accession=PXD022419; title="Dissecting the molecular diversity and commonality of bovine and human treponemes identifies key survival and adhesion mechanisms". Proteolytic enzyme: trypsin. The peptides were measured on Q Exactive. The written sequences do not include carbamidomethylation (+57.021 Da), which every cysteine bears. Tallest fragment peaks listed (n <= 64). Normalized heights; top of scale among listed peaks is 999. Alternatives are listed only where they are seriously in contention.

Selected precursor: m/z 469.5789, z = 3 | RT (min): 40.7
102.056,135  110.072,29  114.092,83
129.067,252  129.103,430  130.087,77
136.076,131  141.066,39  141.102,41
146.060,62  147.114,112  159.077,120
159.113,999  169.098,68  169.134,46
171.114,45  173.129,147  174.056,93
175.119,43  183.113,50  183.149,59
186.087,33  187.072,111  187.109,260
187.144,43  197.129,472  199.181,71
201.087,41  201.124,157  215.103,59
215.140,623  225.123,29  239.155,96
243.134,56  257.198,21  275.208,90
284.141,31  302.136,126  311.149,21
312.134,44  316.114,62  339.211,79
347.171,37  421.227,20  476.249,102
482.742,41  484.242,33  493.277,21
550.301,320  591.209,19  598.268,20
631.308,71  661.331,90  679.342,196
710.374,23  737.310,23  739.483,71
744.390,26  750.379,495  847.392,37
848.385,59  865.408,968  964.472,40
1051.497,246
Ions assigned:
- y1, 147.11
- y2, 275.21
- y3, 493.28
- y4, 550.30
- y5, 679.34
- y6, 750.38
- y7, 865.41
- y8, 964.47
- y8^2+, 482.74
- b2, 243.13
- y1-H2O, 129.10
- y1-NH3, 130.09
- y2-H2O, 257.20
- y3-NH3, 476.25
- y5-H2O, 661.33
- y7-H2O, 847.39
- y7-NH3, 848.39
- b2-H2O, 225.12
- b7-H2O, 710.37
- a1, 102.06
- a2, 215.14
- int(DA-CO), 159.08
- int(SV-CO), 159.11
- int(SV-H2O), 169.10
- int(LS-CO), 173.13
- int(LS-H2O), 183.11
- int(DA), 187.07
- int(SV), 187.11
- int(AE), 201.09
- int(LS), 201.12
- int(VD), 215.10
- int(SVD), 302.14
- int(DAE), 316.11
- int(W(+31.99)K), 347.17
Peptide: EILSVDAEGW(+31.99)KK, 90%
Modifications: dioxidation on W10
Chemical formula: C62H99N15O22
Error: +4.2 ppm
Cleavages seen: 9 of 11
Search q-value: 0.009
Measured neutral mass: 1405.715 Da